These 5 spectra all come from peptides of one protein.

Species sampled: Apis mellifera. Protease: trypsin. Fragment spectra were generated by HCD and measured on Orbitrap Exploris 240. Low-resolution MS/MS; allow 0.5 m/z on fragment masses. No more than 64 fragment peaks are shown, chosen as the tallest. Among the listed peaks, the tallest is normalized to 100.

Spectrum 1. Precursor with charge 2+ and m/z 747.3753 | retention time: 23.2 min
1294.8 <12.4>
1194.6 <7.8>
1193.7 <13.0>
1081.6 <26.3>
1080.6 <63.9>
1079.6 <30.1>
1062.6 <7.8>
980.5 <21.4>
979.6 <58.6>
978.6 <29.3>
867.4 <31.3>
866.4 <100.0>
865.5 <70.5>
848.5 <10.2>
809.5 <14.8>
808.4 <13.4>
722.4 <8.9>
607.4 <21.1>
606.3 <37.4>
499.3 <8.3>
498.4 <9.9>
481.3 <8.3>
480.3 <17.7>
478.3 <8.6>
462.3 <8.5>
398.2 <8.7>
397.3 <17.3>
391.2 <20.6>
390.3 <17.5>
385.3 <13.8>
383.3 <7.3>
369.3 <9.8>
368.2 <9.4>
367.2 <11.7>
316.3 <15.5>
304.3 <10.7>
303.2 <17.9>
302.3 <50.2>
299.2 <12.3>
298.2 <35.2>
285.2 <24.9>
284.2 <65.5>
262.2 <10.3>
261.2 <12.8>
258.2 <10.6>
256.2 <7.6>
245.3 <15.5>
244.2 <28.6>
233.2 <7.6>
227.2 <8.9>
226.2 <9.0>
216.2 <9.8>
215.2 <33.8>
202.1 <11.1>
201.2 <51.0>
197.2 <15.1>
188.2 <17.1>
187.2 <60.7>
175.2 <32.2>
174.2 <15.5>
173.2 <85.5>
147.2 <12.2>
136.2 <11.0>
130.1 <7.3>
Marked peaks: 175.2 -> y1 +R, 304.3 -> y2 +E, 391.2 -> y3 +S, 478.3 -> y4 +S, 606.3 -> y5 +Q, 808.4 -> y7 +SD, 865.5 -> y8 +G, 978.6 -> y9 +I, 1079.6 -> y10 +T, 201.2 -> b2 +SI, 302.3 -> b3 +T, 1062.6 -> y10-NH3, 284.2 -> b3-H2O, 397.3 -> b4-H2O, 498.4 -> b5-H2O, 173.2 -> a2
Suggested sequence: SITLTIGSDQSSER
Posterior probability: 99%

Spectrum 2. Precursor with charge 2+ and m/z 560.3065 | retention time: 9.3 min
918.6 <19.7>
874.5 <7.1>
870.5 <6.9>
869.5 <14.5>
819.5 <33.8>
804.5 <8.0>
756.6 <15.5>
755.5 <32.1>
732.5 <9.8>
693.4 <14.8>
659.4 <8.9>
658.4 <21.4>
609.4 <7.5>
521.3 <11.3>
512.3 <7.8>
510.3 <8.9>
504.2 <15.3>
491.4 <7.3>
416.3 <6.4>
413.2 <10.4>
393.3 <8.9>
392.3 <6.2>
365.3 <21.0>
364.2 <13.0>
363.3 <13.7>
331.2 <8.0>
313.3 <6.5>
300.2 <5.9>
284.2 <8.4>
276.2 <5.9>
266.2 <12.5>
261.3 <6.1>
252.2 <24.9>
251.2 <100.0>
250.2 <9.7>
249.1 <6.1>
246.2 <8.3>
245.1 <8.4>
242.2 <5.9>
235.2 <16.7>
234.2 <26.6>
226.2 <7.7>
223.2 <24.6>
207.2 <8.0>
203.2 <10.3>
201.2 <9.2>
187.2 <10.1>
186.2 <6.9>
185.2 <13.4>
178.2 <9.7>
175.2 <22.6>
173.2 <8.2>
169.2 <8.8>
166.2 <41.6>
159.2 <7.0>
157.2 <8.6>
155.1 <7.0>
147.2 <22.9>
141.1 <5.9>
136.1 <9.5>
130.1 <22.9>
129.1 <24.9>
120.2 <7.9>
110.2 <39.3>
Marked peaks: 147.2 -> y1 +K, 246.2 -> y2 +V, 393.3 -> y3 +F, 521.3 -> y4 +Q, 261.3 -> y4(2+), 658.4 -> y5 +H, 755.5 -> y6 +P, 869.5 -> y7 +N, 251.2 -> b2 +LH, 365.3 -> b3 +N, 300.2 -> b5(2+) +PH, 874.5 -> b7 +QF, 129.1 -> y1-H2O, 223.2 -> a2, 110.2 -> imm(H), 120.2 -> imm(F), 659.4 -> y5 13C, 756.6 -> y6 13C, 870.5 -> y7 13C
Suggested sequence: LHNPHQFVK
Posterior probability: 99%

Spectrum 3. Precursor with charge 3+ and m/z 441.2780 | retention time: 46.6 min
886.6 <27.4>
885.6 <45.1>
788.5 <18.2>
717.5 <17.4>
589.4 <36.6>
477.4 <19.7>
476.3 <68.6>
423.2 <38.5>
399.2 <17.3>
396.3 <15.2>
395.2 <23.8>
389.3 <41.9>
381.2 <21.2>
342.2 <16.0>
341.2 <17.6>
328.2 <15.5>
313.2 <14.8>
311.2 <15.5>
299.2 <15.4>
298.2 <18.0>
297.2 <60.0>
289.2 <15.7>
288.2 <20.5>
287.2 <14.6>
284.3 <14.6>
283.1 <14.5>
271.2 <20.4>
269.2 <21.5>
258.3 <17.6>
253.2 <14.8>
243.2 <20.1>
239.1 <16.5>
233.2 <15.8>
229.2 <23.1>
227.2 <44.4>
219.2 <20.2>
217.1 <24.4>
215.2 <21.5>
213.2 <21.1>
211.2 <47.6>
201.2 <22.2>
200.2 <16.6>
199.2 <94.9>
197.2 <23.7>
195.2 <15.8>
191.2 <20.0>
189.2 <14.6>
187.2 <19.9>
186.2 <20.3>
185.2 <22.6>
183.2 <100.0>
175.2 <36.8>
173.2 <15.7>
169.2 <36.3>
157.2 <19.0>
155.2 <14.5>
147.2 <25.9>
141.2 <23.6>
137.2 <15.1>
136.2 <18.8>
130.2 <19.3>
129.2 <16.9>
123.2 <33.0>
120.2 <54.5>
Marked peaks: 175.2 -> y1 +R, 288.2 -> y2 +L, 389.3 -> y3 +T, 195.2 -> y3(2+), 476.3 -> y4 +S, 589.4 -> y5 +L, 717.5 -> y6 +Q, 788.5 -> y7 +A, 885.6 -> y8 +P, 227.2 -> b2 +LL, 271.2 -> y2-NH3, 199.2 -> a2, 477.4 -> y4 13C, 886.6 -> y8 13C
Suggested sequence: LLPIPAQLSTLR
Posterior probability: 99%

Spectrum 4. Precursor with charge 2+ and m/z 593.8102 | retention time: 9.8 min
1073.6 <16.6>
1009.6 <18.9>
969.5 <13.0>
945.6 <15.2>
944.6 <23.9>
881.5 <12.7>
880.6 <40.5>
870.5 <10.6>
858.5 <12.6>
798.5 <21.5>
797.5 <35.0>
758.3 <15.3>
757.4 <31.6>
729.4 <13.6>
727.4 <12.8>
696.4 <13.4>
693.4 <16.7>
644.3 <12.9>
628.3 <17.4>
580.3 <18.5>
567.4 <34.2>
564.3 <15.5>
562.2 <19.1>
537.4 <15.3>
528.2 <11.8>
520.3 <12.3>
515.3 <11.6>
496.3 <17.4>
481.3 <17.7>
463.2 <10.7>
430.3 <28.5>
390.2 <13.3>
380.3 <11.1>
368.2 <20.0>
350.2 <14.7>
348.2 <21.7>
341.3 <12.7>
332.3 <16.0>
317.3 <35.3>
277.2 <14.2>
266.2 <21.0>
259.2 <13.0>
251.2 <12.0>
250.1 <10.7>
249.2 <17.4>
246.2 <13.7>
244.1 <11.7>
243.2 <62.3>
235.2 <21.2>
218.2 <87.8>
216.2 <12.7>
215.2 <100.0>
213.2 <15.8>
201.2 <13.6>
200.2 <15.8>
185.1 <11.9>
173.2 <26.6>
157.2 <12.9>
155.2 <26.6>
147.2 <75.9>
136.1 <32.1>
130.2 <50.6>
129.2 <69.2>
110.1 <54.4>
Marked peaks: 147.2 -> y1 +K, 218.2 -> y2 +A, 317.3 -> y3 +V, 430.3 -> y4 +I, 567.4 -> y5 +H, 696.4 -> y6 +E, 797.5 -> y7 +T, 944.6 -> y8 +M[Oxidation], 1073.6 -> y9 +E, 537.4 -> y9(2+), 243.2 -> b2 +IE, 390.2 -> b3 +M[Oxidation], 757.4 -> b6 +TEH, 870.5 -> b7 +I, 969.5 -> b8 +V, 129.2 -> y1-H2O, 200.2 -> y2-H2O, 215.2 -> a2, 463.2 -> a4, 729.4 -> a6, 110.1 -> imm(H), 758.3 -> b6 13C, 798.5 -> y7 13C, 945.6 -> y8 13C
Suggested sequence: IEM[Oxidation]TEHIVAK
Posterior probability: 99%

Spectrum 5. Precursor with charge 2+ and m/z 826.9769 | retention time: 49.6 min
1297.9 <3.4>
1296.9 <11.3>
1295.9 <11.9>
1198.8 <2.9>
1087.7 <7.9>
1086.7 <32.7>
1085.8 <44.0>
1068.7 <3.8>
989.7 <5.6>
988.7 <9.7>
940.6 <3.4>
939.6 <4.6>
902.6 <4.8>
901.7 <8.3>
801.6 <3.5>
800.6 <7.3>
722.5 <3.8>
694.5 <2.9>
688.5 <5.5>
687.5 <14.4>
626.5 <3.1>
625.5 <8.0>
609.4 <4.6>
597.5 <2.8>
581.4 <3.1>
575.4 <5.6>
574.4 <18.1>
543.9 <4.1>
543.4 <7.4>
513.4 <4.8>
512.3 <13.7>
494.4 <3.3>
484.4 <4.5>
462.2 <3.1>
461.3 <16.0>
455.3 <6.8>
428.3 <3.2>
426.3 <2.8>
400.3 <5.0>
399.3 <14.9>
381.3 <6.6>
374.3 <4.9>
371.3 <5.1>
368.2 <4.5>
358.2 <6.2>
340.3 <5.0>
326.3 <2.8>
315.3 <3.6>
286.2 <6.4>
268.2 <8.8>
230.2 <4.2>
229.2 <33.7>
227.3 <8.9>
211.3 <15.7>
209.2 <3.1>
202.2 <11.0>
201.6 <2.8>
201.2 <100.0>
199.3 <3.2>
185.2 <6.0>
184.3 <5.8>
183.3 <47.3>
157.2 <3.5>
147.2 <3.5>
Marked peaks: 147.2 -> y1 +K, 374.3 -> y3 +NI, 461.3 -> y4 +S, 574.4 -> y5 +L, 687.5 -> y6 +I, 800.6 -> y7 +L, 901.7 -> y8 +T, 988.7 -> y9 +S, 1085.8 -> y10 +P, 543.4 -> y10(2+), 1198.8 -> y11 +L, 1295.9 -> y12 +P, 229.2 -> b2 +DI, 358.2 -> b3 +E, 455.3 -> b4 +P, 1068.7 -> y10-NH3, 211.3 -> b2-H2O, 340.3 -> b3-H2O, 201.2 -> a2, 462.2 -> y4 13C, 575.4 -> y5 13C, 688.5 -> y6 13C, 801.6 -> y7 13C, 902.6 -> y8 13C, 989.7 -> y9 13C, 1086.7 -> y10 13C, 1296.9 -> y12 13C
Suggested sequence: DIEPLPSTLILSNIK
Posterior probability: 99%

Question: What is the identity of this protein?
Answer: Hemocytin isoform X1 (LOC411597, A0A7M7GRN2).